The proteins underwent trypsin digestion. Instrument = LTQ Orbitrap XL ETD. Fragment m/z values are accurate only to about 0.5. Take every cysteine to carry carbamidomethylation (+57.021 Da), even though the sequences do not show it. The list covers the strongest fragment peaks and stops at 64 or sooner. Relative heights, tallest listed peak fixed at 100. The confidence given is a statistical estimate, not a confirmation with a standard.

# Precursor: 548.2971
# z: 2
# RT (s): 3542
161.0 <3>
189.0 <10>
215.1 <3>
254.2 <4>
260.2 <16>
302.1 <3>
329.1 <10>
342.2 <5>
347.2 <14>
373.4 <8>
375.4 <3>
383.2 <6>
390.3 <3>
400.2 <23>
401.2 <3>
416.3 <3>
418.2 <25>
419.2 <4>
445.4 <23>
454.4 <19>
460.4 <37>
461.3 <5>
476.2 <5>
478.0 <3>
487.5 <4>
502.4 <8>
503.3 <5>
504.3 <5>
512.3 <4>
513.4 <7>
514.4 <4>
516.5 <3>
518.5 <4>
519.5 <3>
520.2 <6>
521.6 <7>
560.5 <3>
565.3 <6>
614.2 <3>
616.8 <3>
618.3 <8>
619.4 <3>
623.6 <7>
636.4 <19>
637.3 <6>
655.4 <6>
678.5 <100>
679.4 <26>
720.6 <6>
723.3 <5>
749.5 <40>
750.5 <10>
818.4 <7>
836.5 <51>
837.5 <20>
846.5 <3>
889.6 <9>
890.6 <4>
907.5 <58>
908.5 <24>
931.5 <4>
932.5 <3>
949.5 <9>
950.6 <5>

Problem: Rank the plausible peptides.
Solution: GMASAFASILK, 0.99

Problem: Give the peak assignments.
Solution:
678.5  y(6)
907.5  y(9)
836.5  y(8)
749.5  y(7)
460.4  y(4)
679.4  y(6) iso1
418.2  b(5)
908.5  y(9) iso1
445.4  y(9)-H2O 2+
400.2  b(5)-H2O
837.5  y(8) iso1
454.4  y(9) 2+
636.4  b(7)
260.2  y(2) or b(3)
347.2  b(4)
750.5  y(7) iso1
329.1  b(4)-H2O
189.0  b(2)
889.6  y(9)-H2O
949.5  b(10)
373.4  y(3)
618.3  b(7)-H2O
513.4  y(5)-H2O
637.3  b(7) iso1
565.3  b(6)
461.3  y(4) iso1
950.6  b(10) iso1
723.3  b(8)
931.5  b(10)-H2O
419.2  b(5) iso1
161.0  a(2)
619.4  b(7)-H2O iso1
401.2  b(5)-H2O iso1

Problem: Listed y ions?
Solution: y3, y4, y6, y7, y8 and y9.

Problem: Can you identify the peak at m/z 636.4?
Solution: The peak at m/z 636.4 is b(7): the first 7 residues (GMASAFA), charge 1+.